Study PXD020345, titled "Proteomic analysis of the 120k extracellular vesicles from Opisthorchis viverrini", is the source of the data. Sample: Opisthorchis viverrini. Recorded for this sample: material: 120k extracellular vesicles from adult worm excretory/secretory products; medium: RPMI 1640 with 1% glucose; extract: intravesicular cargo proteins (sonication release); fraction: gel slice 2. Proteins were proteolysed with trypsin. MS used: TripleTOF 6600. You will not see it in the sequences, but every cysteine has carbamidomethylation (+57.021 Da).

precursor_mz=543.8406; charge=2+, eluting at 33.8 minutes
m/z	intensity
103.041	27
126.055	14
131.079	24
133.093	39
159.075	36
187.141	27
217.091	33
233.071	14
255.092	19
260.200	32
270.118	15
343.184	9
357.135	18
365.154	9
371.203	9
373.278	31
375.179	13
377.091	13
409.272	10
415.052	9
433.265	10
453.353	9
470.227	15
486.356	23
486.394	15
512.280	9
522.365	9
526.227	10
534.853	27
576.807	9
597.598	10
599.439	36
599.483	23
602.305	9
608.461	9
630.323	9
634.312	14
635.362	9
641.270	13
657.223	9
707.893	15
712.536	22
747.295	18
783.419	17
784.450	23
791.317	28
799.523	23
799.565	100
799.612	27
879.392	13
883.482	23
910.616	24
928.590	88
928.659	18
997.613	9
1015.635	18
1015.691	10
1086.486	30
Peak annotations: [(260.200, "y2 +LK"), (373.278, "y3 +L"), (486.356, "y4 +L"), (599.439, "y5 +L"), (712.536, "y6 +L"), (799.565, "y7 +S"), (928.590, "y8 +E"), (1015.635, "y9 +S"), (159.075, "b2 +AS"), (910.616, "y8-H2O"), (997.613, "y9-H2O"), (270.118, "b3-H2O"), (357.135, "b4-H2O"), (470.227, "b5-H2O"), (131.079, "a2"), (534.853, "precursor-H2O^2+")]
Best candidate: ASESLLLLLK
Posterior probability: 99%
Chemical formula: C50H91N11O15
Monoisotopic mass: 1085.6696 Da
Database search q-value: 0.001
Measured neutral mass: 1085.667 Da
Order not shown by the fragments: L9-K10